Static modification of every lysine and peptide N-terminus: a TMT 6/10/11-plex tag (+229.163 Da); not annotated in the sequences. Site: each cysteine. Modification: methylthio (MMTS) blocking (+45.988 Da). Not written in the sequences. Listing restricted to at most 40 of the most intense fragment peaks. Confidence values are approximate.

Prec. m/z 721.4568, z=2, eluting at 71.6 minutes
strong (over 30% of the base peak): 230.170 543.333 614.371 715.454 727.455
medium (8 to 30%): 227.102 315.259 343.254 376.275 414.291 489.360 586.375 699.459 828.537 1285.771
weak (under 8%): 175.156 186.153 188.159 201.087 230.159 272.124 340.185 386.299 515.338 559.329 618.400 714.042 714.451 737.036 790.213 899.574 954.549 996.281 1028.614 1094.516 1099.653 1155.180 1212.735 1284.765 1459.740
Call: IAEAIPELK [0.99]
PTMs: only the fixed ones
Chemical formula: C61[13C]8H118N12[15N]2O18
Calculated monoisotopic mass: 1440.8958 Da
Precursor error: +2.3 ppm
Cleavages seen: 8 of 8
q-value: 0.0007
Protein's organism: Oryctolagus cuniculus
Observed mass: 1440.899 Da
Peptide ends: one end was not made by the enzyme
Stretches of unproven order: none
Fragment annotation: 201.087 (internal AE), 227.102 (internal PE), 230.170 (intact tag), 272.124 (internal AEA), 315.259 (a(1)), 340.185 (internal IPE), 343.254 (b(1)), 376.275 (y(1)), 386.299 (a(2)), 414.291 (b(2)), 489.360 (y(2)), 515.338 (a(3)), 543.333 (b(3)), 586.375 (a(4)), 614.371 (b(4)), 618.400 (y(3)), 699.459 (a(5)), 715.454 (y(4)), 727.455 (b(5)), 828.537 (y(5)), 899.574 (y(6)), 1028.614 (y(7)), 1099.653 (y(8))

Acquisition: The origin of the sample is Oryctolagus cuniculus. Cleavage enzyme: trypsin. The fragmentation method was HCD, and the measurements were made on Q Exactive.